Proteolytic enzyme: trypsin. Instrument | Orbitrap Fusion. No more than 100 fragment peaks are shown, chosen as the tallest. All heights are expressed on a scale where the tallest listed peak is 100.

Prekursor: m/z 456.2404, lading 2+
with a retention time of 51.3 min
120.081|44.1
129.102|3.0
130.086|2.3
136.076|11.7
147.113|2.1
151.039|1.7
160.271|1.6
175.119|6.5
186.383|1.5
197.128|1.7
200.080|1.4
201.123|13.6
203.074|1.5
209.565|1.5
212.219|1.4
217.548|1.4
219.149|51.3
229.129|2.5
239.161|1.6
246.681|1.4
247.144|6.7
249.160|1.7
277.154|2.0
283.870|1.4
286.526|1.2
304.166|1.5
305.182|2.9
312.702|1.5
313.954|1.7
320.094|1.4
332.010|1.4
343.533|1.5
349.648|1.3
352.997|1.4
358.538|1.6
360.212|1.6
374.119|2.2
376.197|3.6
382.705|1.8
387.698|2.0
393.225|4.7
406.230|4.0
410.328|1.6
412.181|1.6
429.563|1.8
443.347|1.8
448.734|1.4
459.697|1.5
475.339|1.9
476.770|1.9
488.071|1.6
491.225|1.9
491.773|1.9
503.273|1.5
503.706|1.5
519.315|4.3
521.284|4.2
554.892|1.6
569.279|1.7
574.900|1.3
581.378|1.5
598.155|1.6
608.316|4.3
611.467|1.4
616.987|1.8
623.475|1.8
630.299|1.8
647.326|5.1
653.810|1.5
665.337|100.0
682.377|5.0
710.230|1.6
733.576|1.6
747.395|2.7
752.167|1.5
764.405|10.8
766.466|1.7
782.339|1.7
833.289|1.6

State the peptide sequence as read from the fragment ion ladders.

With m/z 456.2404 and charge 2+, the precursor has a neutral mass of 910.466 Da.

We read the y series from the C-terminus, starting from water plus a proton (19.018):
y1 175.119: +156.101 = R
y3 393.225: +218.106 = a gap that fits A + F (order open)
y4 521.284: +128.059 = Q
y5 608.316: +87.032 = S
y6 665.337: +57.021 = G
y7 764.405: +99.068 = V
Last y ion to MH+: 147.07 = F

b-ion ladder, read starting at the N-terminus, from a single proton (1.007):
b2 247.144: +246.137 = a gap that fits F + V (order open)
b3 304.166: +57.022 = G

Partial sequence: FVGSQ(218.106 Da)R.

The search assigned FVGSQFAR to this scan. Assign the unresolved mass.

FA weighs 218.106, for the gap of 218.106.
The peptide's calculated mass is 910.466 Da.

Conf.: 99%
Fragment assignments: 120.08 (imm. F), 175.12 (y1), 219.15 (a2), 247.14 (b2), 304.17 (b3), 376.20 (y3-NH3), 382.71 (y7^2), 393.23 (y3), 503.27 (y4-H2O), 521.28 (y4), 608.32 (y5), 647.33 (y6-H2O), 665.34 (y6), 764.41 (y7)